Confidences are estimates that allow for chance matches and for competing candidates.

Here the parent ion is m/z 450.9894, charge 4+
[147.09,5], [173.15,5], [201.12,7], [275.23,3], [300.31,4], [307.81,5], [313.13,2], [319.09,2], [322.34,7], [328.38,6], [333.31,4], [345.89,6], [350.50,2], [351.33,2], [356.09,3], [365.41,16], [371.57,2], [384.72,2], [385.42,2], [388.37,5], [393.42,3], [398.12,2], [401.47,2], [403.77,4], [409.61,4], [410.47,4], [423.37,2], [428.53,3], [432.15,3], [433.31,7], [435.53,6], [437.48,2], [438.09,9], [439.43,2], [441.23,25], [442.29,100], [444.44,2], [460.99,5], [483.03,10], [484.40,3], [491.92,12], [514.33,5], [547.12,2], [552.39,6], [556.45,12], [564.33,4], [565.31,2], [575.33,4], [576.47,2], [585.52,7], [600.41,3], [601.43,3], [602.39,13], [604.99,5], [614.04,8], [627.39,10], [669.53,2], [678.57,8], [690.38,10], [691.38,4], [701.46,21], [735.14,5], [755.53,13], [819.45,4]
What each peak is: 147.09 = y1 | 333.31 = y2 | 441.23 = b8++ | 491.92 = b9++ | 556.45 = b10++ | 575.33 = y4 | 614.04 = b11++ | 690.38 = y5 | 691.38 = y5 isotope
Candidate sequences:
1. KKEDIPGLTEDELWK (0.99)
Chemical formula: C81H129N19O27
Explained intensity: 19%
Precursor neutral mass: 1799.928 Da
Order taken from the database: K1-L8, E12-L13

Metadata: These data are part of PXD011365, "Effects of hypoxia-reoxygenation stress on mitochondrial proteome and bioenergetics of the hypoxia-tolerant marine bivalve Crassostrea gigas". Organism: Magallana gigas. Recorded for this sample: material: gill mitochondria; extract: phosphoprotein-enriched mitochondrial proteins. Protein cleavage by trypsin. Low-resolution MS/MS; allow 0.5 m/z on fragment masses.